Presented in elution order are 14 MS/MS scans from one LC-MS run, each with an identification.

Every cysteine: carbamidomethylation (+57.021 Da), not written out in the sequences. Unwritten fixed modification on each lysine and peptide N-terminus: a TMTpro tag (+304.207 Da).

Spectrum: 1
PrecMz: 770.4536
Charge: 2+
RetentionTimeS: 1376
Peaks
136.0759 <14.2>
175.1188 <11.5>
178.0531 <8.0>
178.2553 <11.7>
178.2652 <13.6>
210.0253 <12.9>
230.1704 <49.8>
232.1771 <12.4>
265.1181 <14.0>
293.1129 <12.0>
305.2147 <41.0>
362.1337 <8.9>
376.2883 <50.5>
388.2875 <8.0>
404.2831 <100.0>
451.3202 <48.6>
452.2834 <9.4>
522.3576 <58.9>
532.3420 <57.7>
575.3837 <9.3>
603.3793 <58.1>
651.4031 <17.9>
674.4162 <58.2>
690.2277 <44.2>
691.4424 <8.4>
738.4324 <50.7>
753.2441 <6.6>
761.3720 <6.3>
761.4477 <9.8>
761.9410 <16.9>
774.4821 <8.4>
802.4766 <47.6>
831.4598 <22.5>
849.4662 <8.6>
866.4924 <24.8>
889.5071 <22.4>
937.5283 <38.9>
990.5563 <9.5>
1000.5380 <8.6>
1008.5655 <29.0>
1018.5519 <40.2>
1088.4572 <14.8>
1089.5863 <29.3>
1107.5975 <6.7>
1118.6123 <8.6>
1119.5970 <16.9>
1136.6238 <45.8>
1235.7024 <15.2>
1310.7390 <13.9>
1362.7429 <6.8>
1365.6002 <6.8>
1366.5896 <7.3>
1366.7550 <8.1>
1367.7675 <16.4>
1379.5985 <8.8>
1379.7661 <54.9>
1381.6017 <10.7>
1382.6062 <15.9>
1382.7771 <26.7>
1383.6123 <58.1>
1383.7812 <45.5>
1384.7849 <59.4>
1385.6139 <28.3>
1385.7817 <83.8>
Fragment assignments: 305.2147 whole tag, 376.2883 a1, 404.2831 b1, 451.3202 y1, 522.3576 y2, 532.3420 b2, 575.3837 a3, 603.3793 b3, 651.4031 y3, 674.4162 b4, 738.4324 y4, 761.4477 p-H2O++, 761.9410 p-NH3++, 774.4821 a5, 802.4766 b5, 849.4662 y5-NH3, 866.4924 y5, 889.5071 b6, 937.5283 y6, 990.5563 y7-H2O, 1000.5380 b7-H2O, 1008.5655 y7, 1018.5519 b7, 1089.5863 b8, 1118.6123 y8-H2O, 1119.5970 y8-NH3, 1136.6238 y8
Candidate: VQAAQSEAK, 99%
PTMs: only the fixed ones
Cleavages seen: 8 of 8

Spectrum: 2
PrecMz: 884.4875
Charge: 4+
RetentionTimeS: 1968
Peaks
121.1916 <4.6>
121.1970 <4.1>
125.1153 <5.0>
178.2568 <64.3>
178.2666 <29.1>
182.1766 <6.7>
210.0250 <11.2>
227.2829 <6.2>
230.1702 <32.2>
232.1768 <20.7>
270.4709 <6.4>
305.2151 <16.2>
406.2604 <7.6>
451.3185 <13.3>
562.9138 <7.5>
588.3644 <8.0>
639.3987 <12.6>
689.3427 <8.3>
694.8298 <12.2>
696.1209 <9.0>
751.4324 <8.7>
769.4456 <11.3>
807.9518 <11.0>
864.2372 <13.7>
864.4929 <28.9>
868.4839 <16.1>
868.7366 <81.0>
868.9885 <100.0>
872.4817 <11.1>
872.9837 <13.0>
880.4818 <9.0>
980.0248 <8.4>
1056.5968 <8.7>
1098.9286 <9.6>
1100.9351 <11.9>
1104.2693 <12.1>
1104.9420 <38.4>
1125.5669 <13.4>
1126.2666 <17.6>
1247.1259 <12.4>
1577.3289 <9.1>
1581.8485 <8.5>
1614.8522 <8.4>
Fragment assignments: 305.2151 whole tag, 406.2604 b1, 451.3185 y1, 588.3644 b3-CH4SO, 639.3987 y3, 751.4324 b4, 807.9518 y10++, 864.4929 y11++, 868.4839 p-CH4SO++++, 1125.5669 y8
Candidate: TM(+15.99)VVHEKQDDLGKGGNEESTK, 90%
PTMs: oxidation on M2
Cleavages seen: 7 of 20

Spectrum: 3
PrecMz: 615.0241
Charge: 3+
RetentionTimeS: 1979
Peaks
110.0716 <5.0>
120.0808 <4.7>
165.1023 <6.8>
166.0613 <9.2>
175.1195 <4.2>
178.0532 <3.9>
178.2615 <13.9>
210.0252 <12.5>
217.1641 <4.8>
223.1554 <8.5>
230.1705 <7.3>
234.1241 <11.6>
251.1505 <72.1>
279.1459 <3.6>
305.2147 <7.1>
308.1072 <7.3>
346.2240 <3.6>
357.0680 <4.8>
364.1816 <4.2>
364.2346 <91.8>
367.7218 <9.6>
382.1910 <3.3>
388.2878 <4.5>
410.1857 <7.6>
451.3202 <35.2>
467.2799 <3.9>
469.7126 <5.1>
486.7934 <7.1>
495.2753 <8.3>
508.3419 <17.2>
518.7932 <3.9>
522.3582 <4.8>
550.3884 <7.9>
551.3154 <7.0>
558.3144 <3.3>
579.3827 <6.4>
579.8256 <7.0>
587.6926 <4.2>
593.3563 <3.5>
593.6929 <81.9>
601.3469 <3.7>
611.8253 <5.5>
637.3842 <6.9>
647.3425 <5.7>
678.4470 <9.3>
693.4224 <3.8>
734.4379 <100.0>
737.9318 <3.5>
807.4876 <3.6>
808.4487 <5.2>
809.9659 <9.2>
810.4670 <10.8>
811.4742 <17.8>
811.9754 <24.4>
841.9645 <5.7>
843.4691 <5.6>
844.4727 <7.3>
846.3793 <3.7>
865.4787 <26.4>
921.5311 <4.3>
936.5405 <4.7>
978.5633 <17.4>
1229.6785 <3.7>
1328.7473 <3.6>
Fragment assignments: 305.2147 whole tag, 451.3202 y1, 518.7932 b6++, 550.3884 y2, 593.6929 p-CH4SO+++, 611.8253 b8++, 647.3425 b9++, 678.4470 y4, 807.4876 y5, 936.5405 y6, 1229.6785 b9-CH4SO, 1328.7473 b10-CH4SO
Candidate: RM(+15.99)SLVEEGAVK, 90%
PTMs: oxidation on M2
Cleavages seen: 6 of 10

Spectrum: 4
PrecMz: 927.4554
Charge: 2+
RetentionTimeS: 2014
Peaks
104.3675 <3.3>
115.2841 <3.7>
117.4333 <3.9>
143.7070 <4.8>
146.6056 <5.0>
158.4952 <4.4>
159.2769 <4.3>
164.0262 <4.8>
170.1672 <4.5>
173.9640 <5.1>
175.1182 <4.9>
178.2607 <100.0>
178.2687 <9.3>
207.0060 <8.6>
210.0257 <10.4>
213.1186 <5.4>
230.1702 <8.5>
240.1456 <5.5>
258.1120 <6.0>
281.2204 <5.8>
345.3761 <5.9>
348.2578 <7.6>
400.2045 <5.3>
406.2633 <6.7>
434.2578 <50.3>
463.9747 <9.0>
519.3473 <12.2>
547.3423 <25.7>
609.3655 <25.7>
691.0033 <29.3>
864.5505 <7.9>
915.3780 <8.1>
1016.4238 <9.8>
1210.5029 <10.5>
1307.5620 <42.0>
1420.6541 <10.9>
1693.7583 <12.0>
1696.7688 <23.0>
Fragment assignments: 175.1182 y1, 406.2633 a1, 434.2578 b1, 519.3473 a2, 547.3423 b2, 915.3780 y7, 1016.4238 y8, 1210.5029 y10, 1307.5620 y11, 1420.6541 y12
Candidate: ELPGHTGYLSCCR, 99%
PTMs: only the fixed ones
Cleavages seen: 6 of 12

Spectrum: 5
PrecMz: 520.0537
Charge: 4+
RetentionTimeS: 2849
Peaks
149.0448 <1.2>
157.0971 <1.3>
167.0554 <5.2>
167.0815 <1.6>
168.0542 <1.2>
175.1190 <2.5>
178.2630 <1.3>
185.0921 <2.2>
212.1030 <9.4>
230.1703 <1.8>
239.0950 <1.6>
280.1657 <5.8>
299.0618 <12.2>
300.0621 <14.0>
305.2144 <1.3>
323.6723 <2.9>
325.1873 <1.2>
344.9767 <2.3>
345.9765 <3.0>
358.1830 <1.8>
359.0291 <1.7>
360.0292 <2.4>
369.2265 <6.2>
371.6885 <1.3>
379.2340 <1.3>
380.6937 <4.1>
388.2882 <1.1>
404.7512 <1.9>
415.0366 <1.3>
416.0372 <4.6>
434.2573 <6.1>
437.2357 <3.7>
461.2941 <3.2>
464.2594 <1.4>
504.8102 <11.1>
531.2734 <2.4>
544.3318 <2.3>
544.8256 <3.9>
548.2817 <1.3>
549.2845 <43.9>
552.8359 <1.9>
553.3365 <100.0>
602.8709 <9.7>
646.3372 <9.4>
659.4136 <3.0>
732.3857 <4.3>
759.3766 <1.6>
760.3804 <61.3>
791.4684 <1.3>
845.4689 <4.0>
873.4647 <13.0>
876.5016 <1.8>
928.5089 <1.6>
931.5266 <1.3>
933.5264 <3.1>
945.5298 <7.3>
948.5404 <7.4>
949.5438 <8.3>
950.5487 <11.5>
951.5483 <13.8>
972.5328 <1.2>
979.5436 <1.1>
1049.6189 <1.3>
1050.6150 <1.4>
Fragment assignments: 157.0971 int(PS-CO), 167.0815 int(PS-H2O), 175.1190 y1, 185.0921 int(PS), 212.1030 int(PN), 305.2144 whole tag, 325.1873 int(PNL), 369.2265 y7+++, 404.7512 y4++, 434.2573 b1, 461.2941 y5++, 504.8102 y6++, 531.2734 b2-H2O, 544.3318 y7-H2O++, 544.8256 y7-NH3++, 549.2845 b2, 553.3365 y7++, 602.8709 y8++, 646.3372 b3, 659.4136 y9++, 732.3857 a4, 760.3804 b4, 791.4684 y4-NH3, 845.4689 a5, 873.4647 b5, 972.5328 b6
Candidate: EDPNLVPSISNKR, 99%
PTMs: only the fixed ones
Cleavages seen: 10 of 12

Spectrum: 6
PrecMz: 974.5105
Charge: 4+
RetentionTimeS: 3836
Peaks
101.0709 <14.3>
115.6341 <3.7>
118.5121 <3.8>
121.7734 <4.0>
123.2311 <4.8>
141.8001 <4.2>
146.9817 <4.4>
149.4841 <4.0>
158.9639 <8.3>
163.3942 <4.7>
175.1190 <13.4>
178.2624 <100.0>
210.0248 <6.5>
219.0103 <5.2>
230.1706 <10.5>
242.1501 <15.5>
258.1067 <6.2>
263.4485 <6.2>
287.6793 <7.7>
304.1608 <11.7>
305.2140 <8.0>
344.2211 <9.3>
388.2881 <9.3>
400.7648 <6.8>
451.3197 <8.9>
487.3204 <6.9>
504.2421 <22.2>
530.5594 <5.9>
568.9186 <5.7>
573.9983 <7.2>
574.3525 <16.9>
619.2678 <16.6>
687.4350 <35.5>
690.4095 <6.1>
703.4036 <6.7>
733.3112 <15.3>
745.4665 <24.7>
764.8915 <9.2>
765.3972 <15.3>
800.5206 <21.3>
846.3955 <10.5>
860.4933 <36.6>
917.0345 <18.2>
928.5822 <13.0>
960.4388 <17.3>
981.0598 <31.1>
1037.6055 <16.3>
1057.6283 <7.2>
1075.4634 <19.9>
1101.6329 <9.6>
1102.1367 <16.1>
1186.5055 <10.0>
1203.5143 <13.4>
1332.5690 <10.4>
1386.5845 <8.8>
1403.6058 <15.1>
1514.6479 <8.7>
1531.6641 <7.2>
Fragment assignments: 101.0709 Q immonium, 175.1190 y1, 304.1608 y2, 305.2140 whole tag, 487.3204 b2-CH4SO, 504.2421 y4, 574.3525 b3-CH4SO, 619.2678 y5, 687.4350 b4-CH4SO, 690.4095 int(QEK), 733.3112 y6, 800.5206 b5-CH4SO, 846.3955 y7, 928.5822 b6-CH4SO, 960.4388 y8, 1057.6283 b7-CH4SO, 1075.4634 y9, 1186.5055 y10-NH3, 1203.5143 y10, 1332.5690 y11, 1386.5845 y12-NH3, 1403.6058 y12, 1514.6479 y13-NH3, 1531.6641 y13
Candidate: M(+15.99)VSLLQEKNDLQLQVQAEQDNLNDAEER, 90%
PTMs: oxidation on M1
Cleavages seen: 12 of 27

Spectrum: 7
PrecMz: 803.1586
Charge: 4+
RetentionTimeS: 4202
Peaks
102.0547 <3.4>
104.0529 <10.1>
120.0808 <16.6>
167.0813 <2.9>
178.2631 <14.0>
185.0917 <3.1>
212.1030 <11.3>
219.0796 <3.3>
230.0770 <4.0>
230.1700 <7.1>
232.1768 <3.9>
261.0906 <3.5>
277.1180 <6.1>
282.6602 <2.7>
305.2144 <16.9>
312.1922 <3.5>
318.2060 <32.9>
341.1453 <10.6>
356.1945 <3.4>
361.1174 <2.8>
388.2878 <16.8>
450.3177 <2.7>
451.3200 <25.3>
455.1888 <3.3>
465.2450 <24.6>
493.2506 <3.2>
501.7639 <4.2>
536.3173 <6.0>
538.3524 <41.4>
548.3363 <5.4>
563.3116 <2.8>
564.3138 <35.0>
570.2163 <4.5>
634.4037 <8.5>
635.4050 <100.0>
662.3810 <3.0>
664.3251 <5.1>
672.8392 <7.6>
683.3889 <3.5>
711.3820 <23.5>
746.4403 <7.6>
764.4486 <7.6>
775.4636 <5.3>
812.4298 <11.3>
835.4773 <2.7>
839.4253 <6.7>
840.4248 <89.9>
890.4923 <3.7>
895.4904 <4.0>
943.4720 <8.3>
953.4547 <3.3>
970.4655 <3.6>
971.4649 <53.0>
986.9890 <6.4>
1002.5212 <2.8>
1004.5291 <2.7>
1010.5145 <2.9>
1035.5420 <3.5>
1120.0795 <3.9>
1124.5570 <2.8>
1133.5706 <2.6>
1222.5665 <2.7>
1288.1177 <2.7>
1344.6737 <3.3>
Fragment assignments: 102.0547 E immonium, 104.0529 M immonium, 120.0808 F immonium, 167.0813 int(PS-H2O), 185.0917 int(PS), 212.1030 int(PN), 230.0770 int(ND), 261.0906 int(EM), 277.1180 int(FE), 305.2144 whole tag, 318.2060 y3++, 341.1453 int(PNE), 361.1174 int(NDM), 451.3200 y1, 455.1888 int(PNEN), 465.2450 b1, 536.3173 a2, 538.3524 y2, 548.3363 int(DK), 564.3138 b2, 570.2163 int(PNEND), 635.4050 y3, 662.3810 int(NDK), 683.3889 a3, 711.3820 b3, 746.4403 y4-H2O, 764.4486 y4, 775.4636 int(NDKL), 812.4298 a4, 835.4773 y9++, 840.4248 b4, 895.4904 y5, 943.4720 a5, 953.4547 b5-H2O, 971.4649 b5, 986.9890 b11++, 1002.5212 int(PNENDK), 1010.5145 y6, 1120.0795 y14++, 1124.5570 y7, 1288.1177 b16++
Candidate: CVFEMPNENDKLNDMEPSK, 99%
PTMs: only the fixed ones
Cleavages seen: 14 of 18

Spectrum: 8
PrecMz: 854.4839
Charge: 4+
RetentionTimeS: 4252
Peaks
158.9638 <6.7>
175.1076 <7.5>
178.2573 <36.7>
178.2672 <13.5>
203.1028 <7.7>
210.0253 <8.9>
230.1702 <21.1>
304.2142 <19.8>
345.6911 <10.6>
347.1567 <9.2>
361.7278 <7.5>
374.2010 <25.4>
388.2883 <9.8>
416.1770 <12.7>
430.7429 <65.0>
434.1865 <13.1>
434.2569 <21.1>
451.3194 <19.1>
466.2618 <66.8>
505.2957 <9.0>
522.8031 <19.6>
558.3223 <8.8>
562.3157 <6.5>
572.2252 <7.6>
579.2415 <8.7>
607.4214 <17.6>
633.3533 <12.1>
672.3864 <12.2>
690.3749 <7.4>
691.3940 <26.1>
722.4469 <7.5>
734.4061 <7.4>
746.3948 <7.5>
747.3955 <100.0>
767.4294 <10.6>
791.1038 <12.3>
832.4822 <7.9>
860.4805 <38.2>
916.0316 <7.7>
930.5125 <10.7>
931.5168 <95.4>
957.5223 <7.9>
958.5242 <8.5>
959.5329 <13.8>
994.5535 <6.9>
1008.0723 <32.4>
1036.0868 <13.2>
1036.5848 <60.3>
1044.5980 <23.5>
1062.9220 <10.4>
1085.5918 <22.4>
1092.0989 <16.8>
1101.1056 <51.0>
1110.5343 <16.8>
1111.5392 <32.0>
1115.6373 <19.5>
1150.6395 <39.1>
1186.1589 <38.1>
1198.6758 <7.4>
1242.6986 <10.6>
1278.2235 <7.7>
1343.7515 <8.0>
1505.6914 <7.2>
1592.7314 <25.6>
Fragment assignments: 304.2142 y2++, 361.7278 y3++, 434.2569 b1, 451.3194 y1, 505.2957 b2, 562.3157 b3, 607.4214 y2, 633.3533 b4, 672.3864 y12+++, 690.3749 b5, 691.3940 y13+++, 722.4469 y3, 734.4061 y14+++, 747.3955 b6, 767.4294 y15+++, 791.1038 y16+++, 832.4822 a7, 860.4805 b7, 916.0316 y10++, 931.5168 b8, 994.5535 y24+++, 1008.0723 y12++, 1036.0868 b17-NH3++, 1036.5848 y13++, 1044.5980 b9, 1085.5918 y6, 1092.0989 y14-H2O++, 1101.1056 y14++, 1115.6373 b10, 1150.6395 y15++, 1186.1589 y16++, 1198.6758 y7, 1242.6986 y17++, 1278.2235 y18++, 1343.7515 b12
Candidate: EAGAGGLAIAVEGPSKAEISFEDRK, 99%
PTMs: only the fixed ones
Cleavages seen: 19 of 24

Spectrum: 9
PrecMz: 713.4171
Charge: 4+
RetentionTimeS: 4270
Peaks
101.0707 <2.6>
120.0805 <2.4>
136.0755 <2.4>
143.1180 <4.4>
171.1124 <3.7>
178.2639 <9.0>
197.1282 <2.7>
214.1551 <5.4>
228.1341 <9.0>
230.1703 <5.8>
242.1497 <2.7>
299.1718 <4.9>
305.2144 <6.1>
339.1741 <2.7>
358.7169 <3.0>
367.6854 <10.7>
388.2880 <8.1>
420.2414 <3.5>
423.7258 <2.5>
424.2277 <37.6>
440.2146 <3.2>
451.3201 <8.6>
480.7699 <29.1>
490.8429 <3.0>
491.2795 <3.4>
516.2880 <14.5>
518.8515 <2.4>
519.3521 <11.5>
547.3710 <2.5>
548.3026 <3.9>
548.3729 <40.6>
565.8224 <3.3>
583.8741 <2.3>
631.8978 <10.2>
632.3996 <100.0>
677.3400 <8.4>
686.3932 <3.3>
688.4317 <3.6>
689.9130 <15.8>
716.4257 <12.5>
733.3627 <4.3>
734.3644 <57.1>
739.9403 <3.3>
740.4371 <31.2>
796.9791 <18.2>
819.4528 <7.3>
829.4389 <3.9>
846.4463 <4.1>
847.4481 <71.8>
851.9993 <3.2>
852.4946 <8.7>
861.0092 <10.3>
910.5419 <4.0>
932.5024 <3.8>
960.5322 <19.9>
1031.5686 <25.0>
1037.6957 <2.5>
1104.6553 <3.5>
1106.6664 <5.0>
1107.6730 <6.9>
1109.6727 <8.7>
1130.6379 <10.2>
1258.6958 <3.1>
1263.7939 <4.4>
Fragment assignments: 101.0707 Q immonium, 143.1180 int(GL-CO), 171.1124 int(GL), 214.1551 int(QI-CO), 228.1341 int(VQ), 242.1497 int(QI), 299.1718 int(AVQ), 305.2144 whole tag, 420.2414 b1, 451.3201 y1, 490.8429 y3++, 491.2795 b2, 519.3521 y4++, 548.3026 b3, 548.3729 y2, 583.8741 y5++, 632.3996 y6++, 677.3400 b4, 689.9130 y7++, 716.4257 int(PEGK), 734.3644 b5, 740.4371 y8++, 796.9791 y9++, 819.4528 a6, 829.4389 b6-H2O, 847.4481 b6, 851.9993 y10-H2O++, 852.4946 y10-NH3++, 861.0092 y10++, 910.5419 y11++, 960.5322 b7, 1031.5686 b8, 1037.6957 y4, 1130.6379 b9, 1258.6958 b10, 1263.7939 y6
Candidate: DAGEGLLAVQITDPEGKPK, 99%
PTMs: only the fixed ones
Cleavages seen: 18 of 18

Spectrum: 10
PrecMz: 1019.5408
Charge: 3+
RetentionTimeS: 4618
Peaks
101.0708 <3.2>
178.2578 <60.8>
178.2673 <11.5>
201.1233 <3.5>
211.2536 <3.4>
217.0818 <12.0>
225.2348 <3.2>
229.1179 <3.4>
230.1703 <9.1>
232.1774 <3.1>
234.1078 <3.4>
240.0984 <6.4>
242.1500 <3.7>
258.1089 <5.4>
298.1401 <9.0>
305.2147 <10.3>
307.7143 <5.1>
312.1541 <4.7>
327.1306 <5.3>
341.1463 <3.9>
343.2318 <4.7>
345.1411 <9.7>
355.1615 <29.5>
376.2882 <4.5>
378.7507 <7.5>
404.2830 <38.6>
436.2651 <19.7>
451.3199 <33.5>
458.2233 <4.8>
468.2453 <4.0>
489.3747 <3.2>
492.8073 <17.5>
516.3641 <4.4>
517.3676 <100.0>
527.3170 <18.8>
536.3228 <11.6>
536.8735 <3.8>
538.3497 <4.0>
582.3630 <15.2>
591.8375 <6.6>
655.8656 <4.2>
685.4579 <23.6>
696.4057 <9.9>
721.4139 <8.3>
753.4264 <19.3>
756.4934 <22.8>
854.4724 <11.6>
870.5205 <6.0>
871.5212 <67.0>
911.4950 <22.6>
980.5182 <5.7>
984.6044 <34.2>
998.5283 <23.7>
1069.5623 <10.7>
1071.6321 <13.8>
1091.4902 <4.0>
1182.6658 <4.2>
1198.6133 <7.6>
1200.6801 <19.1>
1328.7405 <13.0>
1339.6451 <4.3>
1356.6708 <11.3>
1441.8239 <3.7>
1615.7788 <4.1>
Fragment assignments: 101.0708 Q immonium, 201.1233 int(LS), 217.0818 int(SE), 229.1179 int(DL), 240.0984 int(EQ-H2O), 242.1500 int(QI), 258.1089 int(EQ), 305.2147 whole tag, 327.1306 int(SEQ-H2O), 345.1411 int(SEQ), 355.1615 int(PAAD), 376.2882 a1, 404.2830 b1, 451.3199 y1, 458.2233 int(LSEQ), 468.2453 int(PAADL), 489.3747 a2, 517.3676 b2, 582.3630 y2, 685.4579 b4, 696.4057 y3, 753.4264 y4, 756.4934 b5, 854.4724 y5, 871.5212 b6, 911.4950 y6, 980.5182 y7-H2O, 984.6044 b7, 998.5283 y7, 1069.5623 y8, 1071.6321 b8, 1182.6658 b9-H2O, 1198.6133 y9, 1200.6801 b9, 1328.7405 b10, 1339.6451 y11-NH3, 1356.6708 y11, 1441.8239 b11, 1615.7788 y14
Candidate: VIPAADLSEQISTAGTEASGTGNMK, 99%
PTMs: only the fixed ones
Cleavages seen: 20 of 24

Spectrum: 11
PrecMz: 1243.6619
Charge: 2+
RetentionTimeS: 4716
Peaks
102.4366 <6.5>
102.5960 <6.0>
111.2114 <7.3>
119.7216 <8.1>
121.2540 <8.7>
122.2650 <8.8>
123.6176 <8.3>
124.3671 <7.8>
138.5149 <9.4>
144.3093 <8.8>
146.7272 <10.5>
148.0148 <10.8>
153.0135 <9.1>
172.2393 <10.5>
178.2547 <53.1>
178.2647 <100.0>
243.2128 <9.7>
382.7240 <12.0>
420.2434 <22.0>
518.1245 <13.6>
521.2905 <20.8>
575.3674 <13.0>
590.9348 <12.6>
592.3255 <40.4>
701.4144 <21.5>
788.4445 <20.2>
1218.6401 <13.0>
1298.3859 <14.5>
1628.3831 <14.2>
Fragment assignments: 420.2434 b1, 521.2905 b2, 592.3255 b3, 701.4144 y3, 788.4445 b5, 1218.6401 b9
Candidate: DTAPVLDSDGSYFIYSK, 90%
PTMs: only the fixed ones
Cleavages seen: 6 of 16

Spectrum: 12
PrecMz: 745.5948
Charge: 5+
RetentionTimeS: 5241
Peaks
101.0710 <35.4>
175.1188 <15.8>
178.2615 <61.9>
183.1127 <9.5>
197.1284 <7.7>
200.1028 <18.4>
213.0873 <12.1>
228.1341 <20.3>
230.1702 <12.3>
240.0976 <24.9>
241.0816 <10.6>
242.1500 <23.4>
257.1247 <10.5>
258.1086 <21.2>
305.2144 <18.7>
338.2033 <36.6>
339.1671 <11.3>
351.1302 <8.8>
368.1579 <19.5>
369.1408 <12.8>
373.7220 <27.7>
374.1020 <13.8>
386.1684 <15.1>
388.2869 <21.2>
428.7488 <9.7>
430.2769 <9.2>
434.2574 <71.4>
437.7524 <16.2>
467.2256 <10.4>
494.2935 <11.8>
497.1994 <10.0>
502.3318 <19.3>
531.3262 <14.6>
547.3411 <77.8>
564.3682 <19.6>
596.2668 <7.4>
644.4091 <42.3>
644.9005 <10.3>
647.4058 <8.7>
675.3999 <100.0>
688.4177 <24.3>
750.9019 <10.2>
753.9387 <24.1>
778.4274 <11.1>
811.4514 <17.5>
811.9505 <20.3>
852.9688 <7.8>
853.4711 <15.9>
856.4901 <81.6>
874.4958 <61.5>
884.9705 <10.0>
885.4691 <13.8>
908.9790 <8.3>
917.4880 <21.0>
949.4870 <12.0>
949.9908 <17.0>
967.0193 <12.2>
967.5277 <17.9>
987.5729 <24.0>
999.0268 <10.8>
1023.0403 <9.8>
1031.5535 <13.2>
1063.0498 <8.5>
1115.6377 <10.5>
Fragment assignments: 101.0710 Q immonium, 175.1188 y1, 200.1028 int(QA), 213.0873 int(PD), 228.1341 int(QV), 240.0976 int(QE-H2O), 242.1500 int(LQ), 257.1247 int(QQ), 258.1086 int(QE), 305.2144 whole tag, 368.1579 int(QEQ-H2O), 386.1684 int(QEQ), 428.7488 y8++, 430.2769 y4, 434.2574 b1, 531.3262 y5, 547.3411 b2, 644.4091 y6, 644.9005 y9++, 647.4058 a3, 675.3999 b3, 688.4177 y10++, 753.9387 y11++, 811.4514 y12++, 811.9505 y12++ M+1, 852.9688 y13-CH4SO++, 853.4711 y13-CH4SO++ M+1, 856.4901 y8, 874.4958 b5, 884.9705 y13++, 885.4691 y13++ M+1, 917.4880 y14-CH4SO++, 949.4870 y14++, 949.9908 y14++ M+1, 967.0193 y15-CH4SO++, 967.5277 y15-CH4SO++ M+1, 987.5729 b6, 999.0268 y15++, 1063.0498 y16++, 1115.6377 b7
Candidate: ELQAQLQEQQVQVEM(+15.99)DMSKPDLTAALR, 98%
PTMs: oxidation on M15
Cleavages seen: 19 of 26

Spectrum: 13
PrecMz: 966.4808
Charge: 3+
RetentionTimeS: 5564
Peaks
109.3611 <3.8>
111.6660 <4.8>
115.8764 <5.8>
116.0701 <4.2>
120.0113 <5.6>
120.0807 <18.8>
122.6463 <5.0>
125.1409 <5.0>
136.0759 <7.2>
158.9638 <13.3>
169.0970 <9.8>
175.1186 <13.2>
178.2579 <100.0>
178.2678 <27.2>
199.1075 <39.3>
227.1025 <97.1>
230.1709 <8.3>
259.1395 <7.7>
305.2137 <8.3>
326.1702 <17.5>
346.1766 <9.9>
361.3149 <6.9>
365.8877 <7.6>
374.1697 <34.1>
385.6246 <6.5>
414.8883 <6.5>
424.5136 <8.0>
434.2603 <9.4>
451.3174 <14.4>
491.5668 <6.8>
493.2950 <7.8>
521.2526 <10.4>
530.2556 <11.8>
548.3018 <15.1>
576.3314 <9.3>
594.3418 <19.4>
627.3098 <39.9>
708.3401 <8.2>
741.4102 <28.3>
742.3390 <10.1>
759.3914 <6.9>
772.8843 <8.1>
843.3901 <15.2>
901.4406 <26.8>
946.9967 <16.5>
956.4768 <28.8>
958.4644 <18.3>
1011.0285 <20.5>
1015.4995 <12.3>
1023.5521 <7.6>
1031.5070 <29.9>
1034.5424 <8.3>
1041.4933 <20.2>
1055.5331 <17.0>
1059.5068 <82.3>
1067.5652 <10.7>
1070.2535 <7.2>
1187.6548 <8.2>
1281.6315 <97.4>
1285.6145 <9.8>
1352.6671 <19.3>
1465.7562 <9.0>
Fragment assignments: 120.0807 F immonium, 136.0759 Y immonium, 169.0970 int(AP), 175.1186 y1, 199.1075 int(TP), 227.1025 int(PE), 259.1395 y2-NH3, 305.2137 whole tag, 326.1702 int(PEV), 374.1697 int(PEF), 493.2950 b2, 576.3314 b3-H2O, 594.3418 b3, 627.3098 y5, 741.4102 b4, 742.3390 y6, 843.3901 y7, 901.4406 b5, 956.4768 y8, 958.4644 b6, 1041.4933 b7-H2O, 1055.5331 y9, 1059.5068 b7, 1281.6315 y11, 1285.6145 b9, 1352.6671 y12, 1465.7562 y13
Candidate: TSTFCGTPEFLAPEVLTDTSYTR, 99%
PTMs: only the fixed ones
Cleavages seen: 16 of 22

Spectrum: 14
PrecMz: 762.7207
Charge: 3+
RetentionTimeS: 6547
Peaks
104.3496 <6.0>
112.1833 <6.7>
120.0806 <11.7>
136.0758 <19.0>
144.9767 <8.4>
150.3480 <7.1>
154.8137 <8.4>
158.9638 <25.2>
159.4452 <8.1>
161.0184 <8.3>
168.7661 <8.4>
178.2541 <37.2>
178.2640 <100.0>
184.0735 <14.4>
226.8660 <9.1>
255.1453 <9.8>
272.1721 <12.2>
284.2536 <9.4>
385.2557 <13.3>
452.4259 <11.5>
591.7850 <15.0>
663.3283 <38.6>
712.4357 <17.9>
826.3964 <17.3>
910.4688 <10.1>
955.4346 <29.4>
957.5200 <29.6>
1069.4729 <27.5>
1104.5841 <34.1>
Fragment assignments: 120.0806 F immonium, 136.0758 Y immonium, 255.1453 y2-NH3, 272.1721 y2, 385.2557 y3, 663.3283 b3, 712.4357 y6, 826.3964 b4, 955.4346 b5, 957.5200 y8, 1069.4729 b6, 1104.5841 y9
Candidate: NDEYENLFNMVVEIPR, 99%
PTMs: only the fixed ones
Cleavages seen: 9 of 15

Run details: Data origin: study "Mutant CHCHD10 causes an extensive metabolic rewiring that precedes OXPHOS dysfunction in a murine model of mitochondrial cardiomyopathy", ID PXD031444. Sample origin: Mus musculus. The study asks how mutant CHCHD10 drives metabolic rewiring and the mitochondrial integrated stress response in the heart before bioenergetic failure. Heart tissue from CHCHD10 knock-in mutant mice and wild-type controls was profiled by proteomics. The sample: material: heart. The digestion used trypsin. Fragmentation was carried out by HCD, with Orbitrap Fusion Lumos as the instrument.